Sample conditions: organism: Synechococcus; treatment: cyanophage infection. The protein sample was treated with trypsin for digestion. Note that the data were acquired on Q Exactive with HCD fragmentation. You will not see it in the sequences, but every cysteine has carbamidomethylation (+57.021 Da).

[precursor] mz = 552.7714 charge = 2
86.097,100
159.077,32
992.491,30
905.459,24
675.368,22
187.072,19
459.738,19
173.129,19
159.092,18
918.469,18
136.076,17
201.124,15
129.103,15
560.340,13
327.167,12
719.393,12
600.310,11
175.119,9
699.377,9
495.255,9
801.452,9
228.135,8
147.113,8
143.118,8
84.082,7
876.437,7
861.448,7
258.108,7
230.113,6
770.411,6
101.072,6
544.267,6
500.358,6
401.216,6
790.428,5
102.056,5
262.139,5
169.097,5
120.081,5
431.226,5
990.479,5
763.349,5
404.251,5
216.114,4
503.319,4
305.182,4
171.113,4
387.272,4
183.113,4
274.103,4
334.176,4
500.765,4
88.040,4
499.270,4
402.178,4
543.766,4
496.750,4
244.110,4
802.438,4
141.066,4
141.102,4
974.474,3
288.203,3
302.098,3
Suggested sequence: DAGWDGLKDK
Match confidence: confident
Modifications: none; Elemental formula: C48H73N13O17; Error: +3.2 ppm; Share of listed intensity explained: 51%; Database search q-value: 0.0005
Marked peaks: 86.097 is Imm-L/I; 159.077 is a2; 675.368 is y6; 187.072 is b2; 459.738 is y8 2+; 159.092 is Imm-W; 918.469 is y8; 129.103 is y1-H2O; 560.340 is y5; 495.255 is y9 2+; 147.113 is y1; 143.118 is int. GL-CO; 84.082 is Imm-K-NH3; 861.448 is y7; 262.139 is y2; 431.226 is y7 2+; 216.114 is int. GW-CO; 503.319 is y4; 171.113 is int. GL; 88.040 is a1; 543.766 is prec-H2O 2+; 244.110 is int. GW